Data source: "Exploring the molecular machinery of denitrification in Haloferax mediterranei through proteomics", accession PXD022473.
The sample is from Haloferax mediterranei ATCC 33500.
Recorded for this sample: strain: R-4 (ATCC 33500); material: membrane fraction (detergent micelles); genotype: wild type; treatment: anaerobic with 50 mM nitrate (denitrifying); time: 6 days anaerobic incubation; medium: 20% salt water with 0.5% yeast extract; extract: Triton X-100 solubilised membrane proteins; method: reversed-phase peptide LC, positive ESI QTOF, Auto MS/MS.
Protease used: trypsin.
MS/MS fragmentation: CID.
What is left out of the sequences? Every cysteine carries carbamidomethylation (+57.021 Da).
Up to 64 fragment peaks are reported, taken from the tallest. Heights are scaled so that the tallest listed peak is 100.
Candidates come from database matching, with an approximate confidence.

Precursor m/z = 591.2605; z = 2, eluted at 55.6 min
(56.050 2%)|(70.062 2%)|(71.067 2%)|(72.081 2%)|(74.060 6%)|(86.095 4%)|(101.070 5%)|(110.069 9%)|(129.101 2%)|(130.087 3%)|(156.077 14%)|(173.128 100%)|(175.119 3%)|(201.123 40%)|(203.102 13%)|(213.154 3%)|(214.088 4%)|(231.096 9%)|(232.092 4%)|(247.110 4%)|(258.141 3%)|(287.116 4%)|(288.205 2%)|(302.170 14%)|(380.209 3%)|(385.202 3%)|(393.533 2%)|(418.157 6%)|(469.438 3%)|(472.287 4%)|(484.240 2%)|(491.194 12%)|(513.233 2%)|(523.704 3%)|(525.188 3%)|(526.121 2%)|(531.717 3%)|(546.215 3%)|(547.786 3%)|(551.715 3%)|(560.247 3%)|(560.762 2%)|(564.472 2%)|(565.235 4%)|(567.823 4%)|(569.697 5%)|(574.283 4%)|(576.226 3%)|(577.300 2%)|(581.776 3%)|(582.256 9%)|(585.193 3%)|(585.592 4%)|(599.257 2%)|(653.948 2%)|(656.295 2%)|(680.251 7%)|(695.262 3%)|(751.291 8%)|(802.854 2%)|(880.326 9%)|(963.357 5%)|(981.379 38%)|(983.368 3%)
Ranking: {"TVTEADFMMH": "high"}
Mods: none
Elemental formula: C50H76N12O17S2
Mass error: +14.5 ppm
Bond coverage: 7 of 9
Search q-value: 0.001
Organism: Haloferax mediterranei
Measured neutral mass: 1180.506 Da
Residues whose order the peaks leave open: T1-V2, D6-F7
What each peak is: 156.077 y1 | 287.116 y2 | 418.157 y3 | 680.251 y5 | 751.291 y6 | 880.326 y7 | 981.379 y8 | 491.194 y8++ | 201.123 b2 | 302.170 b3 | 531.717 y9-H2O++ | 484.240 b5-H2O | 74.060 a1 | 173.128 a2 | 203.102 internal TE-CO | 231.096 internal TE | 72.081 imm. V | 110.069 imm. H